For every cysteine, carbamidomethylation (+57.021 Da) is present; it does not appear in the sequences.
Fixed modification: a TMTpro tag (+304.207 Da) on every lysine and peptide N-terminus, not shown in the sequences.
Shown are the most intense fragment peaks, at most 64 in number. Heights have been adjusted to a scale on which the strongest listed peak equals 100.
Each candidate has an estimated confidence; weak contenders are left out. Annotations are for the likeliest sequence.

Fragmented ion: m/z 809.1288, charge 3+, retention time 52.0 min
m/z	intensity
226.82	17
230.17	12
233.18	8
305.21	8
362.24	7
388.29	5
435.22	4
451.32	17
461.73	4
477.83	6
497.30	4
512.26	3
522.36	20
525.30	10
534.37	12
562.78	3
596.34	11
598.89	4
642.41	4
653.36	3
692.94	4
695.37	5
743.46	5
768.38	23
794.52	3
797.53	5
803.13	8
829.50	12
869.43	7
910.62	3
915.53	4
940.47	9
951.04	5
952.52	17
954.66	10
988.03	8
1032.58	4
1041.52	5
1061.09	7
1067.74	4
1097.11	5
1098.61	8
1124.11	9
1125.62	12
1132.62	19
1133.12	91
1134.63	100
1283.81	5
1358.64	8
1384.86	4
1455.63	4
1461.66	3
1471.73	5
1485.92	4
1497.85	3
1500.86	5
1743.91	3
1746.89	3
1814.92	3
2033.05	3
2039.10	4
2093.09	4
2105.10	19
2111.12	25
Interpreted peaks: 305.21 -> intact tag, 362.24 -> b1, 451.32 -> y1, 477.83 -> y3^2, 497.30 -> a2, 522.36 -> y2, 525.30 -> b2, 534.37 -> y4^2, 596.34 -> b3, 598.89 -> y5^2, 642.41 -> y6^2, 653.36 -> b4, 692.94 -> y7^2, 743.46 -> y8^2, 768.38 -> b5, 803.13 -> p-18^3, 829.50 -> y10^2, 869.43 -> b6, 915.53 -> y12^2, 940.47 -> b7, 951.04 -> y13^2, 952.52 -> b13^2, 954.66 -> y3, 988.03 -> b14^2, 1032.58 -> y14^2, 1041.52 -> b8, 1067.74 -> y4, 1283.81 -> y6, 1358.64 -> b11, 1384.86 -> y7, 1471.73 -> b12, 1485.92 -> y8
Best match: GYAGDTATTSEIKAK
Posterior probability: 99%
Chemical formula: C88[13C]21H180N20[15N]6O34
Theoretical neutral mass: 2424.3682 Da
Intensity explained: 39%
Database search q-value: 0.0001
Measured neutral mass: 2424.365 Da
Stretches of unproven order: none

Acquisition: Enzyme: trypsin. The spectra were recorded on Orbitrap Fusion Lumos.